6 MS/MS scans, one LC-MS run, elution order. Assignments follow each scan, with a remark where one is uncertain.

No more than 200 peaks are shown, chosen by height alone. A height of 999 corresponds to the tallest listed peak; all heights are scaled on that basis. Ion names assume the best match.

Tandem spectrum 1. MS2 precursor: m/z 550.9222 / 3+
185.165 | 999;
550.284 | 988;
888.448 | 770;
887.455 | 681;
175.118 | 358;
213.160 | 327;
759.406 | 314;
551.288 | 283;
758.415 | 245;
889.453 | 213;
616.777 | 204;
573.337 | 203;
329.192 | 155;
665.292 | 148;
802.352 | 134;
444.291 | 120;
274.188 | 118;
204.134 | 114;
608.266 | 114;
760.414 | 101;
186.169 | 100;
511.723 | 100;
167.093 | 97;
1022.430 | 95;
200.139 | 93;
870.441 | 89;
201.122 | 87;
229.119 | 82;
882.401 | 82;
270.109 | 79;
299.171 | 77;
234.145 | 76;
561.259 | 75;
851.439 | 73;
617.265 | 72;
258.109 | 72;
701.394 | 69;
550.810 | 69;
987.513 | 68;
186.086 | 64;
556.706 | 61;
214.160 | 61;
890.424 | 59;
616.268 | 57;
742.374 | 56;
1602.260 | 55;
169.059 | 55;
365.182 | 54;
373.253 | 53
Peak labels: none made
Peptide call: none found
Some peaks fit a peptide that may have been co-isolated: LVEGQEAVVR, 2+, precursor 550.31. Ions: y1 175.118, b2 213.160, y2 274.188, y3 373.253, y4 444.291, y5 573.337, y6 701.394, y7 758.415, y8 887.455

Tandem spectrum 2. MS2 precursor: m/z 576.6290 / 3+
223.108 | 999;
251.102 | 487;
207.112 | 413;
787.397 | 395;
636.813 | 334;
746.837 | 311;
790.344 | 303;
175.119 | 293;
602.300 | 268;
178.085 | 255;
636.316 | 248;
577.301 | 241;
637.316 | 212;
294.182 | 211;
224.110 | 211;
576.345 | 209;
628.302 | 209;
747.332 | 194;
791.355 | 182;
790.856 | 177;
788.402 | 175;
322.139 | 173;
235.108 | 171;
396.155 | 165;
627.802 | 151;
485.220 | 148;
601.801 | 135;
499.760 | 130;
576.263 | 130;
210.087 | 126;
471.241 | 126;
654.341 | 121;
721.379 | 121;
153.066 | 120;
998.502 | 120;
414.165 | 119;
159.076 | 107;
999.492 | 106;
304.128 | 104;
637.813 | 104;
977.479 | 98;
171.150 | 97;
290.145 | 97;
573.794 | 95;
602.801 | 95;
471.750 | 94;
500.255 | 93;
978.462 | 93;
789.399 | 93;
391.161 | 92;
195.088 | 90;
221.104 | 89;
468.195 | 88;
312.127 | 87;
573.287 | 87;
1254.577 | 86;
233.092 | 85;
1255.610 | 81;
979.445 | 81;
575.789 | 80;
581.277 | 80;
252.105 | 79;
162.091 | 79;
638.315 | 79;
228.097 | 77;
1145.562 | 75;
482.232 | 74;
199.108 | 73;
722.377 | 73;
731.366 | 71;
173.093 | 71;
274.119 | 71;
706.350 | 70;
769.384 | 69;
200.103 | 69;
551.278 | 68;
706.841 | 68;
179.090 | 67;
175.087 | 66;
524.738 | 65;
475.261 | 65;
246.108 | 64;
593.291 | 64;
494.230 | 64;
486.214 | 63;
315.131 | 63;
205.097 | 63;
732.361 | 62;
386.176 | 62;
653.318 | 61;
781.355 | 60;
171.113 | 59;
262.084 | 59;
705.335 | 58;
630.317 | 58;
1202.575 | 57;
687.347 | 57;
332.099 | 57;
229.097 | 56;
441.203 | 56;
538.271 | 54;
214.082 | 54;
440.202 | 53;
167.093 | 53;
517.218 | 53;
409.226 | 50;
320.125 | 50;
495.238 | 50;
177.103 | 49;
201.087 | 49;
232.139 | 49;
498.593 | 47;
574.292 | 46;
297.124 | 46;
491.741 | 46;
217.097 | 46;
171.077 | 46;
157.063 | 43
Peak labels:
175.119	y1
475.261	y5
977.479	y10
1145.562	y12
573.287	y12 2+
199.108	b2
654.341	b7
171.113	a2
Peptide call: TPPTSVAPPAGNYGGVSR
Certainty: fair, 65%
Alternative assignments: n/a

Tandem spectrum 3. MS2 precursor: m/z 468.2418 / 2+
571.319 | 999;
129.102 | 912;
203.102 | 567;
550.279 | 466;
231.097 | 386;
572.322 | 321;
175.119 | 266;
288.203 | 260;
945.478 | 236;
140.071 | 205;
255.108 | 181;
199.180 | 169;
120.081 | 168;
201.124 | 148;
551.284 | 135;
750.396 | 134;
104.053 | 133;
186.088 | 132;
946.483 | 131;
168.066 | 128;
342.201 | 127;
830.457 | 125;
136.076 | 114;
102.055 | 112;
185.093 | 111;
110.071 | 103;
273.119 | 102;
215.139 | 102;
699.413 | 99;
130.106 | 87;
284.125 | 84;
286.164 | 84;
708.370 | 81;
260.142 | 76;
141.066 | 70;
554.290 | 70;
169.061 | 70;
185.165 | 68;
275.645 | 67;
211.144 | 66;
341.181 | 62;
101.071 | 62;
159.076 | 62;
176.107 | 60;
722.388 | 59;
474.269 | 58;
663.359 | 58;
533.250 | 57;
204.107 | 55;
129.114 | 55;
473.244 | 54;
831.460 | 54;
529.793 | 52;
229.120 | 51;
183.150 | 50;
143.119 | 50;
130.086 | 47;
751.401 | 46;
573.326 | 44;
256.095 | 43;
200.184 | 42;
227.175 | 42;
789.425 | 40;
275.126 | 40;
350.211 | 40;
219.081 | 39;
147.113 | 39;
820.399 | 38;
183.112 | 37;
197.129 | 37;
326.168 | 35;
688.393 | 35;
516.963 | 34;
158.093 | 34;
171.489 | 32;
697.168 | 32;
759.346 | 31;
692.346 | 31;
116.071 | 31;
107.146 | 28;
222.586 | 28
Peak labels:
175.119	y1
550.279	y4
275.645	y4 2+
663.359	y5
750.396	y6
186.088	b2
273.119	b3
533.250	y4-NH3
169.061	b2-NH3
255.108	b3-H2O
256.095	b3-NH3
158.093	a2
104.053	M immonium
120.081	F immonium
129.114	R immonium
551.284	y4 isotope
751.401	y6 isotope
Peptide call: ANSLPMFR
Certainty: fair, 65%
Alternative assignments: n/a
Probably mixed in: TEIIDMKPGEIR, 3+, precursor 467.92. Ions: b2 231.097, y2 288.203, y4 474.269, y5 571.319, y6 699.413, y7 830.457, y8 945.478

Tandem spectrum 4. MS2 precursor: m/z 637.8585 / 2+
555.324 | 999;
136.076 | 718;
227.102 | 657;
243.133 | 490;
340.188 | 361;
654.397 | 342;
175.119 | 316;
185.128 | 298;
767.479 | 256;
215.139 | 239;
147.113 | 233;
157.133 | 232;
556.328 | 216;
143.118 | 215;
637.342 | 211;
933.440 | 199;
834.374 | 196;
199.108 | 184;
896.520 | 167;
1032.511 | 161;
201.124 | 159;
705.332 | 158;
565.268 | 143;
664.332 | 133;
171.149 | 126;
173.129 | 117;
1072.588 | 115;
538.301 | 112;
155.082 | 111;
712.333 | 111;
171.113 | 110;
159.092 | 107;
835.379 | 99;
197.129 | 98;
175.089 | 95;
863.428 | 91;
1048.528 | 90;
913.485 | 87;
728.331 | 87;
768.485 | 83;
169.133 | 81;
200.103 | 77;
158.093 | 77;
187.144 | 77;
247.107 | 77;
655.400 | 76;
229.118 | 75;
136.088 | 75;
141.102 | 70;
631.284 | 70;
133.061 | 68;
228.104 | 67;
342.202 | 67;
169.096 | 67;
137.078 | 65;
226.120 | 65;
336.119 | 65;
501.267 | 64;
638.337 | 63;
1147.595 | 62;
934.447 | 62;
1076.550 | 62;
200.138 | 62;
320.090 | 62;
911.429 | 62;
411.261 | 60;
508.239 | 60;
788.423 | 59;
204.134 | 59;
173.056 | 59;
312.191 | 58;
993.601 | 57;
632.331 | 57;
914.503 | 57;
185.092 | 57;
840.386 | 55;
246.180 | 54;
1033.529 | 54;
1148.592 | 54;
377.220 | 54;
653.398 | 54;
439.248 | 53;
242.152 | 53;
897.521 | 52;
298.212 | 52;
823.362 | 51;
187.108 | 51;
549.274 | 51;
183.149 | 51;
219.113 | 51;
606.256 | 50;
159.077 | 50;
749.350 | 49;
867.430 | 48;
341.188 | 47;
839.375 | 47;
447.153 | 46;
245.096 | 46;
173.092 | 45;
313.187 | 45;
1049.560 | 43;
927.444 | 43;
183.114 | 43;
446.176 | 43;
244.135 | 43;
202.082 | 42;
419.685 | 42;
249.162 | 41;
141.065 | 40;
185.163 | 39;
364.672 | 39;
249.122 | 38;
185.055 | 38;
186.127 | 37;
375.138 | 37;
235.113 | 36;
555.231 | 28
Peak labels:
175.119	y1
555.324	y5
654.397	y6
767.479	y7
896.520	y8
508.239	b5
914.503	b9
158.093	y1-NH3
538.301	y5-NH3
155.082	a2
340.188	int PEI
342.202	int EIV
341.188	int PEI isotope
556.328	y5 isotope
655.400	y6 isotope
768.485	y7 isotope
897.521	y8 isotope
Peptide call: [Gln->pyro-Glu]-QAVPEIVPPVSR
Certainty: good, 85%
Alternative assignments: n/a
Calculated monoisotopic mass: 1273.7030 Da; Share of listed intensity explained: 26%; Taxon: Cupriavidus metallidurans; Residues whose order the peaks leave open: Q1-P4, V10-S11

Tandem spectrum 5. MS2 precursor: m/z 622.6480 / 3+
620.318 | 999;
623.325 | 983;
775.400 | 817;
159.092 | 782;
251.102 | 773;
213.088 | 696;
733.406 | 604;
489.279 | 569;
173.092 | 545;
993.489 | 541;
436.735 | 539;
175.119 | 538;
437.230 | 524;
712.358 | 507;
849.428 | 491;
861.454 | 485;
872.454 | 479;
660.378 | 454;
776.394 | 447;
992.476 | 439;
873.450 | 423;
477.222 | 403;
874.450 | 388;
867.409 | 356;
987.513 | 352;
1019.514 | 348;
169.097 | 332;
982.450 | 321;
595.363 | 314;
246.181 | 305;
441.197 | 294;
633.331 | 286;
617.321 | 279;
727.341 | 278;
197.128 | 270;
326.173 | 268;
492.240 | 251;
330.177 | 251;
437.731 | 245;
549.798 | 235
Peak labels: none made
Peptide call: unassigned

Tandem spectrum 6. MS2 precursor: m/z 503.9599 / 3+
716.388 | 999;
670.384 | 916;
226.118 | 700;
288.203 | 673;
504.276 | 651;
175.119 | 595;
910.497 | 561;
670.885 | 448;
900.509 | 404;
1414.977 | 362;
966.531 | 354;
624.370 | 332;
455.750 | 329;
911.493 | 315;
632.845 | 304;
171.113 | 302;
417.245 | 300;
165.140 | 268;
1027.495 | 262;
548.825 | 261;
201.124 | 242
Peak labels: none made
Peptide call: no reliable match

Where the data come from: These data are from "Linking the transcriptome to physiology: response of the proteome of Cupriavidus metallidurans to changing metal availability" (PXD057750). Biological source: Cupriavidus metallidurans CH34. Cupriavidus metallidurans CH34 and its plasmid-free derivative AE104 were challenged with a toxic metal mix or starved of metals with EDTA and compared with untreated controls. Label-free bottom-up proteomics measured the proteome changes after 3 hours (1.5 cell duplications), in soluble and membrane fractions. The sample: medium: Tris-buffered mineral salt medium with sodium gluconate. The digestion used trypsin. Fragmentation: HCD; instrument: Orbitrap Exploris 480.